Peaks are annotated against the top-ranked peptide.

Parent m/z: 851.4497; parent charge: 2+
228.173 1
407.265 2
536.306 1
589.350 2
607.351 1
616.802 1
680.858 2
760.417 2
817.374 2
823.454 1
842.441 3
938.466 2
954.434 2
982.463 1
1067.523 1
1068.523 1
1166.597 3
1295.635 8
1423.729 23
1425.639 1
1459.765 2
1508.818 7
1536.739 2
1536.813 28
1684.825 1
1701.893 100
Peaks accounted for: 407.265 y3, 536.306 y4, 982.463 y8, 616.802 y10²⁺, 680.858 y11²⁺, 1459.765 y12, 607.351 b5, 823.454 b7, 938.466 b8, 1067.523 b9, 1166.597 b10, 1295.635 b11, 1423.729 b12, 1536.813 b13, 589.350 b5-H2O, 1508.818 a13, 842.441 p-H2O²⁺, 1701.893 p, 228.173 int(VK), 1068.523 b9 iso1
ID: LEVKHLCDEVEKIF
Probability: 0.99
Other candidates: none in contention
Molecular formula: C77H124N18O23S | Calculated mass: 1700.8807 Da | Mass error: +2.4 ppm | Intensity explained: 95% | Backbone bonds with an ion: 12 of 13 | Observed mass: 1700.885 Da

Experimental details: Material from Arabidopsis thaliana was analysed. Recombinant proteins run on SDS-PAGE, Coomassie-stained bands excised and digested with trypsin or chymotrypsin; nano-LC C18 reversed-phase separation with data-dependent MS/MS on a timsTOF Pro (PASEF) or Orbitrap Fusion (HCD, ion trap MS2). The protease used was chymotrypsin.